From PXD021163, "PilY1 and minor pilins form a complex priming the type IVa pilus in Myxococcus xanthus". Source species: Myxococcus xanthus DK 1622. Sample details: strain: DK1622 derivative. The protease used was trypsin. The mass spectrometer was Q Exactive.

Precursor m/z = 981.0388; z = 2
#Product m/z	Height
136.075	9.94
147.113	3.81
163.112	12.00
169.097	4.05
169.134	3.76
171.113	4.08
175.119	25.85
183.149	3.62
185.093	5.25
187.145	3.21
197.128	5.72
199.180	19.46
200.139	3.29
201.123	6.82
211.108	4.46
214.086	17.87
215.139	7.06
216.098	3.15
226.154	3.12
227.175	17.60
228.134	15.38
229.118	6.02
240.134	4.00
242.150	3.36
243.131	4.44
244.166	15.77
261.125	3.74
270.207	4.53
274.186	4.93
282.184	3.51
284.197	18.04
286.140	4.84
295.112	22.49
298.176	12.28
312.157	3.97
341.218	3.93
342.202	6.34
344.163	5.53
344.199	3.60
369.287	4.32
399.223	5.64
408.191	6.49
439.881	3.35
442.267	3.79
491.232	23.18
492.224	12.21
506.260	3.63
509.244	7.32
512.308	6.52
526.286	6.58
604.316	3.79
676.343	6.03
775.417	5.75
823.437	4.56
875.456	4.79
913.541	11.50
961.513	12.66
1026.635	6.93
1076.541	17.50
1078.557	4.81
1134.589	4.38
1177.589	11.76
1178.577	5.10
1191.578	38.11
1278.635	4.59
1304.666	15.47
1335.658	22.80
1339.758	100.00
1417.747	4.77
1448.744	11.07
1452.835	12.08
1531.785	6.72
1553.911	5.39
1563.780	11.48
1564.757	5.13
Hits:
1. FM(+15.99)LTLPTDLGSSPVLVVR [90%]
Monoisotopic mass: 1960.0703 Da
Error: -3.7 ppm
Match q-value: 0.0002
Organism: Myxococcus xanthus
Observed mass: 1960.063 Da
Order taken from the database: F1-M2, P6-D8, G10-V16
Explained peaks: 175.119 = y1, 274.186 = y2, 913.541 = y9, 1026.635 = y10, 1339.758 = y13, 1452.835 = y14, 1553.911 = y15, 295.112 = b2, 408.191 = b3, 509.244 = b4, 344.199 = b3-CH4SO, 491.232 = b4-H2O, 604.316 = b5-H2O, 286.140 = internal-DLG
Probably co-isolated: TTLLNLIGC(+57.02)VDTATGGVVR, charge 2, m/z 980.53; its peaks: 875.456 = y9, 1191.578 = y12, 1304.666 = y13, 1417.747 = y14, 1531.785 = y15